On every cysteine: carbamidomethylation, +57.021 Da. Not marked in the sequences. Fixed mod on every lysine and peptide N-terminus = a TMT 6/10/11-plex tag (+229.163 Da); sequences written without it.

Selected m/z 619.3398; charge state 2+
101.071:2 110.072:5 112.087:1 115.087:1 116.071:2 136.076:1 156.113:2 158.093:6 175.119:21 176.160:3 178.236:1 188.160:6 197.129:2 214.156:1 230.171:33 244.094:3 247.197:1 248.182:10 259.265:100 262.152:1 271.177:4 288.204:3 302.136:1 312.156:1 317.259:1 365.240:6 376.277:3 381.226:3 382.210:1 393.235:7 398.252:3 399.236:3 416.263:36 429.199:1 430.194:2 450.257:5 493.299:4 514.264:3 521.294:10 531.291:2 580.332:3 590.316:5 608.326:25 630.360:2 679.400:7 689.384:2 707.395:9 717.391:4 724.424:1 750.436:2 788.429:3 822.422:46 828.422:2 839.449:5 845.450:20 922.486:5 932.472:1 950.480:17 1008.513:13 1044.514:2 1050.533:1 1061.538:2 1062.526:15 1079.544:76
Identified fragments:
imm. Q: 101.071
imm. R-NH3: 112.087
imm. Y: 136.076
y(1)-NH3: 158.093
y(1): 175.119
cleaved tag: 230.171
int(DQ): 244.094
y(2)-NH3: 271.177
y(2): 288.204
int(SVD): 302.136
a(1): 365.240
b(1): 393.235
y(3)-H2O: 398.252
y(3)-NH3: 399.236
y(3): 416.263
int(SVDQ): 430.194
b(2): 450.257
a(3): 493.299
y(4)-NH3: 514.264
b(3): 521.294
y(4): 531.291
a(4): 580.332
b(4)-H2O: 590.316
b(4): 608.326
y(5): 630.360
a(5): 679.400
b(5)-H2O: 689.384
b(5): 707.395
y(6): 717.391
y(7): 788.429
b(6): 822.422
y(8)-NH3: 828.422
y(8): 845.450
a(7): 922.486
b(7)-H2O: 932.472
b(7): 950.480
Peptide call: YGASVDQIR (99%)
PTMs: only the fixed ones
Elemental formula: C51[13C]4H89N14[15N]O17
Monoisotopic mass: 1236.6665 Da
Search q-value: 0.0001
Organism: Bacillus subtilis
Measured neutral mass: 1236.665 Da
Stretches of unproven order: none

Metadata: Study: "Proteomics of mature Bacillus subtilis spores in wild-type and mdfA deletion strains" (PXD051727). Sample: Bacillus subtilis PY79. Conditions of this sample: strain: PY79; material: mature spores; extract: high pH reversed-phase peptide fraction; fraction: 6. Digested with trypsin. Mass spectrometer: Orbitrap Fusion.